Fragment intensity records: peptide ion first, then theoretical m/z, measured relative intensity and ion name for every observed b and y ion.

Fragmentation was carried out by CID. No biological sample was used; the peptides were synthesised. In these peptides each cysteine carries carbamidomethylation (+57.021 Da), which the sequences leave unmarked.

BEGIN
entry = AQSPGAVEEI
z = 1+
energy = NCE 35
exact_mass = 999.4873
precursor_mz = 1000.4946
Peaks
mz 489.255 abund 30 (y4+); mz 512.246 abund 30 (b6+); mz 560.293 abund 20 (y5+); mz 611.315 abund 130 (b7+); mz 617.314 abund 20 (y6+);
mz 714.367 abund 999 (y7+); mz 740.357 abund 160 (b8+); mz 801.399 abund 490 (y8+); mz 869.400 abund 300 (b9+); mz 929.457 abund 20 (y9+)
END

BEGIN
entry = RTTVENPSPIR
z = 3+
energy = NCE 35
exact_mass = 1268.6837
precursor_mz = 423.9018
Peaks
mz 175.119 abund 36 (y1+); mz 193.132 abund 36 (y3++); mz 229.640 abund 36 (b4++); mz 285.174 abund 999 (y5++); mz 294.161 abund 200 (b5++);
mz 342.195 abund 272 (y6++); mz 351.182 abund 272 (b6++); mz 359.204 abund 91 (b3+); mz 385.256 abund 763 (y3+); mz 399.709 abund 73 (b7++);
mz 406.717 abund 91 (y7++); mz 443.225 abund 527 (b8++); mz 458.272 abund 381 (b4+); mz 472.288 abund 236 (y4+); mz 569.341 abund 563 (y5+);
mz 587.315 abund 418 (b5+); mz 683.383 abund 54 (y6+); mz 701.358 abund 509 (b6+)
END

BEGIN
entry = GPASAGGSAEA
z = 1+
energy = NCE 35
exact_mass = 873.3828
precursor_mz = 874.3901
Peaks
mz 313.151 abund 10 (b4+); mz 384.188 abund 110 (b5+); mz 434.188 abund 50 (y5+); mz 441.209 abund 50 (b6+); mz 491.210 abund 60 (y6+);
mz 498.231 abund 50 (b7+); mz 562.247 abund 170 (y7+); mz 585.263 abund 70 (b8+); mz 649.279 abund 170 (y8+); mz 656.300 abund 270 (b9+);
mz 720.316 abund 70 (y9+); mz 785.342 abund 999 (b10+); mz 817.369 abund 10 (y10+)
END

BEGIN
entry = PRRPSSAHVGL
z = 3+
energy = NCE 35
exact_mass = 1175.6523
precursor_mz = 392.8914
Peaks
mz 132.102 abund 20 (y1+); mz 189.123 abund 50 (y2+); mz 288.192 abund 100 (y3+); mz 297.677 abund 70 (b5++); mz 376.712 abund 30 (b7++);
mz 445.241 abund 999 (b8++); mz 494.775 abund 200 (b9++); mz 523.286 abund 150 (b10++)
END

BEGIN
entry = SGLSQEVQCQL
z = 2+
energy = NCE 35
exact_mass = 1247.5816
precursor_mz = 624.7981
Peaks
mz 258.145 abund 62 (b3+); mz 260.160 abund 83 (y2+); mz 345.177 abund 104 (b4+); mz 420.191 abund 551 (y3+); mz 473.235 abund 323 (b5+);
mz 548.250 abund 999 (y4+); mz 602.278 abund 978 (b6+); mz 647.318 abund 260 (y5+); mz 701.346 abund 936 (b7+); mz 776.361 abund 375 (y6+);
mz 829.405 abund 645 (b8+); mz 904.419 abund 125 (y7+); mz 989.436 abund 156 (b9+); mz 991.451 abund 104 (y8+); mz 1117.494 abund 146 (b10+)
END

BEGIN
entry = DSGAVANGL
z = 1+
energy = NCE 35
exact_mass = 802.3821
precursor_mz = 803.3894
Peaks
mz 260.088 abund 46 (b3+); mz 303.166 abund 58 (y3+); mz 331.125 abund 256 (b4+); mz 374.203 abund 174 (y4+); mz 430.193 abund 801 (b5+);
mz 473.272 abund 383 (y5+); mz 501.230 abund 999 (b6+); mz 544.309 abund 93 (y6+); mz 601.330 abund 197 (y7+); mz 615.273 abund 697 (b7+);
mz 672.295 abund 813 (b8+); mz 688.362 abund 372 (y8+)
END

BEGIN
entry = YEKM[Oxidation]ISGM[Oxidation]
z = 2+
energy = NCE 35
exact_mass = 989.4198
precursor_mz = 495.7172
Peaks
mz 166.053 abund 210 (y1+); mz 223.075 abund 250 (y2+); mz 293.113 abund 380 (b2+); mz 310.107 abund 350 (y3+); mz 349.664 abund 20 (y6++);
mz 384.683 abund 50 (b6++); mz 413.194 abund 60 (b7++); mz 414.186 abund 20 (y7++); mz 421.208 abund 100 (b3+); mz 423.191 abund 90 (y4+);
mz 568.244 abund 70 (b4+); mz 570.226 abund 70 (y5+); mz 681.328 abund 450 (b5+); mz 698.321 abund 999 (y6+); mz 768.360 abund 270 (b6+);
mz 825.381 abund 150 (b7+); mz 827.364 abund 100 (y7+)
END

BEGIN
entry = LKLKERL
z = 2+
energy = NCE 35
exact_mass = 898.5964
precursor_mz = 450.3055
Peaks
mz 242.186 abund 210 (b2+); mz 288.203 abund 50 (y2+); mz 329.716 abund 30 (y5++); mz 355.270 abund 110 (b3+); mz 384.758 abund 100 (b6++);
mz 393.763 abund 899 (y6++); mz 417.246 abund 140 (y3+); mz 483.365 abund 20 (b4+); mz 545.341 abund 380 (y4+); mz 612.408 abund 10 (b5+);
mz 658.425 abund 999 (y5+); mz 786.520 abund 20 (y6+)
END

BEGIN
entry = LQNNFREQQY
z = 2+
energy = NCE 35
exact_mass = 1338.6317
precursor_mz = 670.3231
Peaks
mz 242.150 abund 270 (b2+); mz 310.140 abund 160 (y2+); mz 356.193 abund 60 (b3+); mz 438.198 abund 40 (y3+); mz 451.728 abund 30 (b7++);
mz 470.236 abund 70 (b4+); mz 492.730 abund 10 (y7++); mz 515.757 abund 210 (b8++); mz 549.752 abund 70 (y8++); mz 567.241 abund 40 (y4+);
mz 579.786 abund 999 (b9++); mz 613.781 abund 150 (y9++); mz 617.304 abund 140 (b5+); mz 723.342 abund 350 (y5+); mz 773.405 abund 250 (b6+);
mz 870.410 abund 210 (y6+); mz 902.448 abund 230 (b7+); mz 984.453 abund 160 (y7+); mz 1030.506 abund 629 (b8+); mz 1098.496 abund 779 (y8+);
mz 1158.565 abund 20 (b9+)
END